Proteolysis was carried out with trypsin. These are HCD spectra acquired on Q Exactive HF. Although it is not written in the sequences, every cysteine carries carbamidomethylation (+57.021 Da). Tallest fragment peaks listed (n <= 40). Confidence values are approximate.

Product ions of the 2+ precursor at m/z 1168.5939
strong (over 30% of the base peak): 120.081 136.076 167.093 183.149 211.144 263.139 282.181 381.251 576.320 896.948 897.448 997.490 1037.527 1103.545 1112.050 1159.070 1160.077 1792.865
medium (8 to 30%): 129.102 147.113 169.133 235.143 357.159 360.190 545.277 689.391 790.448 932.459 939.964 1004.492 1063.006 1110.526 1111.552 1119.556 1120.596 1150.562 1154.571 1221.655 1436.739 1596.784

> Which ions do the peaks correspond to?
147.113 -> y1 +K, 576.320 -> y5, 689.391 -> y6 +L, 790.448 -> y7 +T, 1120.596 -> y11, 1221.655 -> y12 +T, 1436.739 -> y15 +GGT, 1596.784 -> y16 +C, 1792.865 -> y18 +PV, 896.948 -> y18^2, 932.459 -> y19^2 +A, 1037.527 -> y21^2 +PL, 263.139 -> b2 +VY, 360.190 -> b3 +P, 129.102 -> y1-H2O, 235.143 -> a2, 1160.077 -> precursor-NH3^2, 183.149 -> internal PL-CO, 211.144 -> internal PL, 282.181 -> internal PLA, 357.159 -> internal PVC, 381.251 -> internal LAPV, 136.076 -> imm. Y, 897.448 -> y18^2 isotope

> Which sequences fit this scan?
VYPLAPVCGGTTGSSVTLGCLVK
ID confidence: 0.90

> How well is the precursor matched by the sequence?
The mass error is -7.8 ppm, as the calculated m/z is 1168.6031.

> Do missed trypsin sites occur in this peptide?
No site was missed.

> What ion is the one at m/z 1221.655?
That's y12 at m/z 1221.655, in other words the last 12 residues (TGSSVTLGCLVK), charge 1+.